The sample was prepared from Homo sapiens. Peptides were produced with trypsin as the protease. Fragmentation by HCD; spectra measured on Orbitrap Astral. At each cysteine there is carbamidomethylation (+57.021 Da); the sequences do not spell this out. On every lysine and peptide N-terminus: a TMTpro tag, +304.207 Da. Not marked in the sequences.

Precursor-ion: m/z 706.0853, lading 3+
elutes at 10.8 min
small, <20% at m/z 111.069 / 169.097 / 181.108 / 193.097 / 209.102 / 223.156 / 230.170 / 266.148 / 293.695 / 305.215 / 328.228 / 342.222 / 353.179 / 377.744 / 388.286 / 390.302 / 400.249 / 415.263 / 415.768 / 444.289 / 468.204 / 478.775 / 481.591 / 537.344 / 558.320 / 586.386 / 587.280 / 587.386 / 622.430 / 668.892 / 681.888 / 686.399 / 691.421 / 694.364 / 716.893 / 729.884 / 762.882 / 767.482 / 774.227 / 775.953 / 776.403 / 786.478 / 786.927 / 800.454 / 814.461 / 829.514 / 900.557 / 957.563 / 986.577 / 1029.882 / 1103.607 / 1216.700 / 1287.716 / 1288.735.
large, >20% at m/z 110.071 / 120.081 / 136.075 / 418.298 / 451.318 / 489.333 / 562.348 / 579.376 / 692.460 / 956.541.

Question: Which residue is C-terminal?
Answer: K (lysine).

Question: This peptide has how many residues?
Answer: Residue count: 14.

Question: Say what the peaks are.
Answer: y1 +K = 451.318 | y2 +Q = 579.376 | y3 +I = 692.460 | y4 +H = 829.514 | y4++ = 415.263 | y5 +A = 900.557 | y9++ = 681.888 | y12++ +PPA = 814.461 | b1 +I = 418.298 | b2 +A = 489.333 | b3 +P = 586.386 | b7 = 956.541 | b8 +F = 1103.607 | b9 +L = 1216.700 | b10 +A = 1287.716 | y2-NH3 = 562.348 | a1 = 390.302 | internal AP = 169.097 | internal AH-CO = 181.108 | internal AH = 209.102 | internal APP = 266.148 | internal PPAS = 353.179 | internal PPASD = 468.204 | imm H = 110.071 | imm F = 120.081 | tag ion = 305.215

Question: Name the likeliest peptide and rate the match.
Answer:
1. IAPPASDFLAHIQK [0.99]

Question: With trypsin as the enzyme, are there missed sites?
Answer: Count: 0.

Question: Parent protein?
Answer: Integrin alpha-X (ITGAX, P20702), residues 1003 to 1016.

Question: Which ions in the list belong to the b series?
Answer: b1, b2, b3, b7, b8, b9 and b10.

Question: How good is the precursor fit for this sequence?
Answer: The theoretical value, m/z 706.0852, yields a relative error of +0.1 ppm.